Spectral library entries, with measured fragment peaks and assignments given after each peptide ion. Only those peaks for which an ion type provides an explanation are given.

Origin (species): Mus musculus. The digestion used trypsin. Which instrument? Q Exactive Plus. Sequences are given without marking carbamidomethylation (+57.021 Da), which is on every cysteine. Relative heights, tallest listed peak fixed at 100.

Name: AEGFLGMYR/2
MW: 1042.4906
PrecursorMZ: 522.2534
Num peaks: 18
84.045 16 immonium E-H2O
86.097 100 immonium L/I
102.055 22 immonium E
120.081 24 immonium F
136.076 34 immonium Y
158.092 2 y1-NH3
171.113 5 internal-LG
173.092 33 a2
175.119 20 y1
201.087 27 b2
258.109 13 b3
321.156 4 y2-NH3
338.183 4 y2
375.200 7 internal-GFLG
526.243 37 y4
639.326 27 y5
786.392 4 y6
843.416 45 y7
Probability correct: 99%

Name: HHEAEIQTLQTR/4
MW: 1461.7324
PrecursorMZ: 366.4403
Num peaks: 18
101.071 31 immonium Q
102.055 14 immonium E
110.071 29 immonium H
158.092 18 y1-NH3
159.076 11 b4 3+
175.119 49 y1
275.124 26 b2
276.164 21 y2
302.626 9 b5 2+
359.168 7 b6 2+
386.212 15 y3-H2O
387.198 23 y3-NH3
404.224 100 y3
475.204 10 b4
486.255 8 y8-NH3 2+
517.307 22 y4
604.247 72 b5
717.327 26 b6
Probability correct: 99%